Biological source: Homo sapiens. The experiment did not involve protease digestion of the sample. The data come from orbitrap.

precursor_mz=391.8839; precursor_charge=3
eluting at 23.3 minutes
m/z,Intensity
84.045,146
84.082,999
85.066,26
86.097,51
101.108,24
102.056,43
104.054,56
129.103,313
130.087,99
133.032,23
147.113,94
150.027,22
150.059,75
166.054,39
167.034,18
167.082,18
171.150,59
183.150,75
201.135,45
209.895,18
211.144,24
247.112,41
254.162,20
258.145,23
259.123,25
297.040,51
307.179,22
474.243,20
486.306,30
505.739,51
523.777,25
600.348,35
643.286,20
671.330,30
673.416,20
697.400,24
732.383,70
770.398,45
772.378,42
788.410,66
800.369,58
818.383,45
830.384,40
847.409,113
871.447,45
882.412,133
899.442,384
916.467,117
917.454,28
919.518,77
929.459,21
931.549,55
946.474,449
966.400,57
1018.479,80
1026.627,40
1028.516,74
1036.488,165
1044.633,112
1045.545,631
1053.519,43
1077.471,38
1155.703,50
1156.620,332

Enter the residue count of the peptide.
9 residues long.

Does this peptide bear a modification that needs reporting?
No, nothing to report.

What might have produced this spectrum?
KVVDRWNEK [high, 99%]

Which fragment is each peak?
84.05 [E-H2O immonium], 84.08 [K-NH3 immonium], 101.11 [a1], 102.06 [E immonium], 129.10 [y1-H2O], 130.09 [y1-NH3], 147.11 [y1], 211.14 [b2-NH3], 258.15 [y2-H2O], 732.38 [y5], 830.38 [y6-NH3], 847.41 [y6], 929.46 [y7-NH3], 946.47 [y7], 1028.52 [y8-NH3], 1045.55 [y8]

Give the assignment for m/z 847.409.
mz=847.409; ion=y6; description=the last 6 residues (DRWNEK), charge 1+

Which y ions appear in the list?
y1, y5, y6, y7 and y8.

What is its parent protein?
Large ribosomal subunit protein mL51 (MRPL51, Q4U2R6), residues 42 to 50.

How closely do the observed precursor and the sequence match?
Calculation gives m/z 391.8840, hence an error of -0.3 ppm.